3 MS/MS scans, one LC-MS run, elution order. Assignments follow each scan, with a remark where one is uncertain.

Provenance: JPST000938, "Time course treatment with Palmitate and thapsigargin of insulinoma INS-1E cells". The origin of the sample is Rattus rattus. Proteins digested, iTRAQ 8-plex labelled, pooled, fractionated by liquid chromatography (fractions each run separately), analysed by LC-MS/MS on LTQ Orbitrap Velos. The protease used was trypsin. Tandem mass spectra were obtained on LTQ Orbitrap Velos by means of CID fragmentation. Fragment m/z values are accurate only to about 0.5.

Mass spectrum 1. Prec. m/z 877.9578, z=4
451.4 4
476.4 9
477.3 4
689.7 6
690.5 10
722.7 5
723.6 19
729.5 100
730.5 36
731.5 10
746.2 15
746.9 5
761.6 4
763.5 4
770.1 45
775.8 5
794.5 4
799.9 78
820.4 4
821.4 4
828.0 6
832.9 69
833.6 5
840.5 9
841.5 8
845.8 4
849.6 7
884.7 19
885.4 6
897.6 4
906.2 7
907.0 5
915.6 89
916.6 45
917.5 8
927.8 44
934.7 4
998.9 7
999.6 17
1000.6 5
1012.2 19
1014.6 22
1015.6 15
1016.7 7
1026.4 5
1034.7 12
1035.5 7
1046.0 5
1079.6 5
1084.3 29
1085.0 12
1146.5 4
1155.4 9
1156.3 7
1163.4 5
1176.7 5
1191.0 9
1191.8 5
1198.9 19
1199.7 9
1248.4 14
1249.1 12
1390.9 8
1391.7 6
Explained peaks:
mz,ion
476.4,y(4)
729.5,y(7)
915.6,y(9)
1014.6,y(10)
1191.0,y(24) 2+
849.6,b(12) 2+
906.2,b(13) 2+
1034.7,b(16) 2+
1084.3,b(17) 2+
1198.9,b(20) 2+
1248.4,b(21) 2+
1390.9,b(24) 2+
840.5,y(8)-H2O
477.3,y(4) isotope
730.5,y(7) isotope
916.6,y(9) isotope
1015.6,y(10) isotope
Leading candidate: [iTRAQ8plex]-ILTVEDH[Oxidation]YYEGGIGEAVSAAVVGEPGVTVTR - moderate
Precursor neutral mass: 3507.802 Da

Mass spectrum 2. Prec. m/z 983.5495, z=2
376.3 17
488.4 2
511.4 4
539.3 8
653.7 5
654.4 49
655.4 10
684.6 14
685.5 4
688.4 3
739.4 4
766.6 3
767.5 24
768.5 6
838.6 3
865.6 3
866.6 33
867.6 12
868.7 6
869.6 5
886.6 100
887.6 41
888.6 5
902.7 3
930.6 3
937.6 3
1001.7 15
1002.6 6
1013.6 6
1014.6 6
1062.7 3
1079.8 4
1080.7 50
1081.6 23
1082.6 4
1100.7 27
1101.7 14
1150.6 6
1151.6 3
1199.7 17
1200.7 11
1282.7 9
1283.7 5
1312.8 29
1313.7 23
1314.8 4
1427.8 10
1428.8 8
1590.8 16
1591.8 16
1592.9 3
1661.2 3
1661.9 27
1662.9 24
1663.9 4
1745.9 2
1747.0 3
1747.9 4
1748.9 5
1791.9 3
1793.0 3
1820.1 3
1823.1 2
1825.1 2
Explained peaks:
mz,ion
488.4,y(4)
684.6,y(6)
886.6,y(7)
1001.7,y(8)
1100.7,y(9)
1199.7,y(10)
1312.8,y(11)
1427.8,y(12)
1590.8,y(13)
376.3,b(1)
539.3,b(2)
654.4,b(3)
767.5,b(4)
866.6,b(5)
1080.7,b(7)
1282.7,b(8)
1791.9,b(13)
1062.7,b(7)-H2O
511.4,a(2)
838.6,a(5)
937.6,a(6)
655.4,b(3) isotope
685.5,y(6) isotope
768.5,b(4) isotope
867.6,b(5) isotope
887.6,y(7) isotope
1002.6,y(8) isotope
1081.6,b(7) isotope
1101.7,y(9) isotope
1200.7,y(10) isotope
1283.7,b(8) isotope
1313.7,y(11) isotope
1428.8,y(12) isotope
1591.8,y(13) isotope
1793.0,b(13) isotope
Leading candidate: [iTRAQ8plex]-AYDLVVDW[Oxidation]PVTLVR - moderate
Precursor neutral mass: 1965.084 Da

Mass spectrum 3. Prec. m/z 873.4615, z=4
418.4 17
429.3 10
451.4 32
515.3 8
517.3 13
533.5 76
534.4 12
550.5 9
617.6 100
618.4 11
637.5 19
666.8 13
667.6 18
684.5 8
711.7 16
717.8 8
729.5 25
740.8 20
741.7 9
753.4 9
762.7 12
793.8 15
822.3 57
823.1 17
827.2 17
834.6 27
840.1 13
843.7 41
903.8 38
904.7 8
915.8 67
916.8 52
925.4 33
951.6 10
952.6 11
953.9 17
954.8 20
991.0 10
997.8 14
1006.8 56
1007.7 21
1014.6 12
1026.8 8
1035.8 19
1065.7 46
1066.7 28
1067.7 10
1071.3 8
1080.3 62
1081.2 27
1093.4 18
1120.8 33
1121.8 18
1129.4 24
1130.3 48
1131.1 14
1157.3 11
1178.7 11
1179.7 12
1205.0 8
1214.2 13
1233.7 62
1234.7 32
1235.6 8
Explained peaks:
mz,ion
451.4,y(1)
550.5,y(2)
637.5,y(3)
1065.7,y(6)
1233.7,y(8)
617.6,y(8) 2+
740.8,y(10) 2+
822.3,y(11) 2+
903.8,y(12) 2+
1035.8,y(14) 2+
1093.4,y(15) 2+
1157.3,y(16) 2+
418.4,b(1)
517.3,b(2)
762.7,b(5)
1178.7,b(9)
843.7,b(13) 2+
925.4,b(14) 2+
1006.8,b(15) 2+
1080.3,b(16) 2+
951.6,y(5)-NH3
834.6,b(13)-H2O 2+
1071.3,b(16)-H2O 2+
1120.8,b(17)-H2O 2+
1066.7,y(6) isotope
1234.7,y(8) isotope
Leading candidate: [iTRAQ8plex]-IVSSASTDLQDYTYYFVPAPW[Dioxidation]LSVK[iTRAQ8plex] - strong
Protein: AP-2 complex subunit alpha (Ap2a1, A0A8I6A4J2)
Precursor neutral mass: 3489.817 Da
Order taken from the database: S3-A5, S6-L9, Y12-T13, P18-A19, P20-L22